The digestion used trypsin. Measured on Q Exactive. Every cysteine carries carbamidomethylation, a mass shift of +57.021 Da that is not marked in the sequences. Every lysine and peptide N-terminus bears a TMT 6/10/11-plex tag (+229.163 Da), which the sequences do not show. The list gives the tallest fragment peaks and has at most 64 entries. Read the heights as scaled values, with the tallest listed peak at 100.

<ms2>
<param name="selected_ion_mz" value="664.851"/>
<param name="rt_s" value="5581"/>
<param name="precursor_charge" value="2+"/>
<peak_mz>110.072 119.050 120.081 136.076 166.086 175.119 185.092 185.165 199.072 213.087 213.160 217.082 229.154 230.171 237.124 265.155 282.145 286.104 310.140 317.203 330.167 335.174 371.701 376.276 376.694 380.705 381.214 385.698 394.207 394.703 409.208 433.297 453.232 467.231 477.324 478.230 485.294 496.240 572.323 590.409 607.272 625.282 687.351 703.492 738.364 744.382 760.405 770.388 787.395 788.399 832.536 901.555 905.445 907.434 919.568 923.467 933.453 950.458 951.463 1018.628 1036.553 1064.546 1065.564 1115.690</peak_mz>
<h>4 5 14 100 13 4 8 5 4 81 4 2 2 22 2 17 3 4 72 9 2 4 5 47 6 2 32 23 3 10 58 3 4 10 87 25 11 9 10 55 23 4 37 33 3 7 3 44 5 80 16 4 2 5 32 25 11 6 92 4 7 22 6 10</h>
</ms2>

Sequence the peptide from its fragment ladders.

Precursor (2+) at m/z 664.851: neutral mass 1327.687 Da.

b series read N-terminus first; origin at a proton (1.007):
b1 317.203: +316.196 = S with the terminal +229.16
b3 485.294: +168.091 = a gap that fits A + P (order open)
b4 572.323: +87.029 = S
b5 687.351: +115.028 = D
b6 788.399: +101.048 = T
b7 951.463: +163.064 = Y
b8 1064.546: +113.083 = L/I
From the final b ion to the full peptide (MH+, water subtracted): 246.14 = a gap that fits F + V (order open)

Partial sequence: S<168.091>SDTYL<246.14>. L stands for leucine or isoleucine, which have the same mass.

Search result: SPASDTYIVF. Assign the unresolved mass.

Gap 168.091 -> PA (168.090)
Gap 246.14 -> VF (246.137)
Whole peptide: calculated 1327.686 Da, measured 1327.687.

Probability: 99%
Peaks accounted for: 166.086 [y(1) +F]; 265.155 [y(2) +V]; 317.203 [b(1) +S]; 485.294 [b(3) +PA]; 572.323 [b(4) +S]; 687.351 [b(5) +D]; 788.399 [b(6) +T]; 951.463 [b(7) +Y]; 1064.546 [b(8) +I]; 770.388 [b(6)-H2O]; 933.453 [b(7)-H2O]; 760.405 [a(6)]; 923.467 [a(7)]; 1036.553 [a(8)]; 120.081 [immonium F]; 136.076 [immonium Y]; 230.171 [cleaved tag]